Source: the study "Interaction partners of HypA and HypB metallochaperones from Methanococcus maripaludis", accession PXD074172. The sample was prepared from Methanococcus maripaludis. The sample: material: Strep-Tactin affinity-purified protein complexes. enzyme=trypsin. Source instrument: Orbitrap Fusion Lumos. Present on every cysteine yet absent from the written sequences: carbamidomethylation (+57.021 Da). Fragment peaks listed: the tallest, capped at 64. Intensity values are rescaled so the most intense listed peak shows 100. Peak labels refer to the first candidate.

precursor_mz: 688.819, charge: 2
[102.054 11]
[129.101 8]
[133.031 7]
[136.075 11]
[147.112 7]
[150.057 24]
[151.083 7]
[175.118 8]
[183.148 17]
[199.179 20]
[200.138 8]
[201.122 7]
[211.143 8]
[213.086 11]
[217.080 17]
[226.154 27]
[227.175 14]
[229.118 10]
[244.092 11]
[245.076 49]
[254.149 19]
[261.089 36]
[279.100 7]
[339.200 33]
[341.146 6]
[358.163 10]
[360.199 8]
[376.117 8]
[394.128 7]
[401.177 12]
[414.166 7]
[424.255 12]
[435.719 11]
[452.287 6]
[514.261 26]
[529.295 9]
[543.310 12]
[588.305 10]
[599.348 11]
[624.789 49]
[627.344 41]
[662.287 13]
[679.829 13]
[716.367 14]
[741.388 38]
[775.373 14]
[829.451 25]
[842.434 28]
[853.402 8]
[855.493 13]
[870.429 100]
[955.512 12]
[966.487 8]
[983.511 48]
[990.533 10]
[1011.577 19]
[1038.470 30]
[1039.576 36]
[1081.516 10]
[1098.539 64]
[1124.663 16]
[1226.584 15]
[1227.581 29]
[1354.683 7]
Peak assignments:
150.057 y1
279.100 y2
394.128 y3
401.177 b3
514.261 b4
627.344 b5
741.388 b6
870.429 b7
435.719 b7^2
983.511 b8
1098.539 b9
1227.581 b10
261.089 y2-H2O
376.117 y3-H2O
853.402 b7-NH3
966.487 b8-NH3
1081.516 b9-NH3
599.348 a5
842.434 a7
955.512 a8
199.179 internal-LL-CO
201.122 internal-ID-CO
217.080 internal-DE-CO
227.175 internal-LL
229.118 internal-ID
244.092 internal-NE
245.076 internal-DE
358.163 internal-DEL
102.054 imm E
Call: RDELLNEIDEM (0.99)
Mods: none
Molecular formula: C56H93N15O23S
Matched intensity: 57%
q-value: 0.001
Source protein: F420-non-reducing hydrogenase subunit alpha (vhuA, Q6LWL5)
Peptide ends: one end was not made by the enzyme
Residues the ladder does not order: R1-E3